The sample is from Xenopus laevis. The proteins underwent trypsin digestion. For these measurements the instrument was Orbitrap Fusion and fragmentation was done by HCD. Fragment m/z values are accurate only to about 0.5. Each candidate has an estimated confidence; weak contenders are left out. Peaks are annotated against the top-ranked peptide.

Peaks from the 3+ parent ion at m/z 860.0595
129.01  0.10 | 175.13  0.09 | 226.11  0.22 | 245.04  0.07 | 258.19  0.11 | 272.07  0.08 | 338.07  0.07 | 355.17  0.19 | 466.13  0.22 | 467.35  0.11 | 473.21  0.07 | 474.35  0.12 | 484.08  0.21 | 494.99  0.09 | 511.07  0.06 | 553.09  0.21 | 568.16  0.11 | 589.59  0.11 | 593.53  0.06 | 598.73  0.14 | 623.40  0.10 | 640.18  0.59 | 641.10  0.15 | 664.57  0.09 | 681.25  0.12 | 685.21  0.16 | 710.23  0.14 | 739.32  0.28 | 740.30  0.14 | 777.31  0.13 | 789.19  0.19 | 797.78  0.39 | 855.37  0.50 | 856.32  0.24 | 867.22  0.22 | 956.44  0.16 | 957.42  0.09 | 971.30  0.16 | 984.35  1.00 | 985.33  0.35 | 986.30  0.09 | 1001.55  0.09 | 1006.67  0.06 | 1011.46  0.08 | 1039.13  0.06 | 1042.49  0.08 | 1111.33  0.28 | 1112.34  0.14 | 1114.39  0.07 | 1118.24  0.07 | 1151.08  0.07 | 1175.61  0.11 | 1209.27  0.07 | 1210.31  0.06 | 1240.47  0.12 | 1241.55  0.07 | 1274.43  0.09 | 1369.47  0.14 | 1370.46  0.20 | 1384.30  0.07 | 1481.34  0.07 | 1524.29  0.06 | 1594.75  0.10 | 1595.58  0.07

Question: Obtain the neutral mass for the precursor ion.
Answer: From (m/z − 1.00728) × 3 we get 2577.157 Da.

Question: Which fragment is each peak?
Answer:
175.13 → y1 +R
466.13 → y4 +GFS
553.09 → y5 +S
640.18 → y6 +S
739.32 → y7 +V
867.22 → y8 +Q
1111.33 → y10 +DE
1240.47 → y11 +E
1369.47 → y12 +E
797.78 → y14²⁺ +PQ
1175.61 → y21²⁺
855.37 → b8
984.35 → b9 +E
245.04 → y2-NH3
685.21 → b6 or y12²⁺
789.19 → y14-NH3²⁺ or y14-H2O²⁺
641.10 → y6 iso1
740.30 → y7 iso1
985.33 → b9 iso1
1112.34 → y10 iso1
1241.55 → y11 iso1

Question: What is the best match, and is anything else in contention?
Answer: VEGRNEAVEPQEEDEQVSSGFSR
Posterior probability: 0.99
Close rivals: -

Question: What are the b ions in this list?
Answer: b8 and b9.

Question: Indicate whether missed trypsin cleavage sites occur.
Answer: Missed cleavage count: 1; located after R4.

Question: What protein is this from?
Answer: Apoptosis, caspase activation inhibitor L homeolog (aven.L, A1L2J7), residues 56 to 78 (other genes whose proteins hold it: 1).

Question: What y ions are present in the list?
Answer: y1, y4, y5, y6, y7, y8, y10, y11, y12, y14 and y21.